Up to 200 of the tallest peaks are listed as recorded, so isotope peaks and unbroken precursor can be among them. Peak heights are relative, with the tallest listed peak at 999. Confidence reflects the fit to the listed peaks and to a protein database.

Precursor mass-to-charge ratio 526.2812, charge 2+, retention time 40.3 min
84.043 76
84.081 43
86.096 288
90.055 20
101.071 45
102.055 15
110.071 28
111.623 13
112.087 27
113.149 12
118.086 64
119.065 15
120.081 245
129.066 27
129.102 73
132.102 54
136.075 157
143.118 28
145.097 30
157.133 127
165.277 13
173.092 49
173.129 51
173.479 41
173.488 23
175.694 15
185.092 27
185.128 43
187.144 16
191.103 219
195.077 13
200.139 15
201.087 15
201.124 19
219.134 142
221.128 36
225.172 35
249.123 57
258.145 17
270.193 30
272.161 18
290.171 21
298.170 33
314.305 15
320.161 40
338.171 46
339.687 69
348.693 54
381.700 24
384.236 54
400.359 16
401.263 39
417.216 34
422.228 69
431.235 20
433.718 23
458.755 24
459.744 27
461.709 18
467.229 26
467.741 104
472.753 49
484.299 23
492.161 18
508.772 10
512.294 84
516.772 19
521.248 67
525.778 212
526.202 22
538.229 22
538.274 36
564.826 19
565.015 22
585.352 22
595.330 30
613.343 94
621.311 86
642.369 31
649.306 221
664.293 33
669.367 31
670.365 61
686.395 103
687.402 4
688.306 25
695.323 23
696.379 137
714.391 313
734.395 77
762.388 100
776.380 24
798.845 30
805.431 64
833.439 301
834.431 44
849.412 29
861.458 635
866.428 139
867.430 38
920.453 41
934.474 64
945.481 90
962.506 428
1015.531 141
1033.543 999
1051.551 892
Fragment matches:
84.043 → immonium Q-17
86.096 → immonium L/I
90.055 → y1
101.071 → immonium Q
112.087 → immonium R-17
120.081 → immonium F
173.092 → y2-18
191.103 → y2
270.193 → b2
298.170 → b5-18(2+)
320.161 → y3-18
338.171 → y3
348.693 → b6-18(2+)
384.236 → b3
422.228 → b7-18(2+)
431.235 → b7(2+)
472.753 → b8-18(2+)
484.299 → a4
512.294 → b4
595.330 → b5-18
613.343 → b5
686.395 → a6
687.402 → a6+i
696.379 → b6-18
714.391 → b6
861.458 → b7
945.481 → b8-17
962.506 → b8
1051.551 → prec
Peptide call: RLNQTTFTA
Posterior probability: 99%
Mods: none; Matched intensity: 47%; Bonds covered: 7 of 8; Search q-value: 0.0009; Protein: Cytochrome c oxidase subunit 2 (MT-CO2, P00403); Measured neutral mass: 1050.548 Da

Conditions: Sample organism: Homo sapiens. Sample conditions: run type: fraction series; strain: SK-N-MC expressing HLA-A*02:01; material: cells; health: Ewing sarcoma; treatment: untreated; extract: HLA class I peptides (bb7.2 immunoprecipitation); fraction: 4. Digestion: none; peptides measured without protease treatment. Source instrument: Orbitrap Fusion.